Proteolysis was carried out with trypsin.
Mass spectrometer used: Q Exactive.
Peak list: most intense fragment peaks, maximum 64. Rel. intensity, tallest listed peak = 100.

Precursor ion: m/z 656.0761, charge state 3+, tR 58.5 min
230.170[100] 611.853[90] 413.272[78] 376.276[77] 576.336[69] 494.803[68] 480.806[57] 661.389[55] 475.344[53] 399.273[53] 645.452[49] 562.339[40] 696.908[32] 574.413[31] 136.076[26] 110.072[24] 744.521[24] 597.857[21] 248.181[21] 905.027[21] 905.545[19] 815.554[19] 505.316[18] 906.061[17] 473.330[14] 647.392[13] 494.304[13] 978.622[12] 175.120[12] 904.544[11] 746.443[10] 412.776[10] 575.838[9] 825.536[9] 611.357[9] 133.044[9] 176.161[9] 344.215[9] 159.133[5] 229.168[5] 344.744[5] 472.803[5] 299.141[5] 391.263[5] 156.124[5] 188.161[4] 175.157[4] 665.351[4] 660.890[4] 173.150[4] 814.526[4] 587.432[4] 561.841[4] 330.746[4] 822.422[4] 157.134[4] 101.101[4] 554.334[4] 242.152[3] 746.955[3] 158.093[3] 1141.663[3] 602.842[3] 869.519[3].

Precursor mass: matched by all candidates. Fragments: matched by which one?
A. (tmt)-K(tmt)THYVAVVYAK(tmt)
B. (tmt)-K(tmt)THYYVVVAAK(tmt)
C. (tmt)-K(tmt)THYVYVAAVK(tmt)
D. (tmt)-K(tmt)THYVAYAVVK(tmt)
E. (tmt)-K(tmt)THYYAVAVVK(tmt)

Option E.

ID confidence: 99%
Peak annotations: 110.07 H immonium | 136.08 Y immonium | 230.17 intact tag | 242.15 int. AVA | 344.74 b(2)++ | 376.28 y(1)+ | 413.27 b(3)++ | 475.34 y(2)+ | 494.80 b(4)++ | 574.41 y(3)+ | 576.34 b(5)++ | 587.43 b(1)+ | 602.84 b(6)-H2O++ | 611.85 b(6)++ | 645.45 y(4)+ | 661.39 b(7)++ | 696.91 b(8)++ | 744.52 y(5)+ | 746.44 b(9)++ | 815.55 y(6)+ | 825.54 b(3)+ | 978.62 y(7)+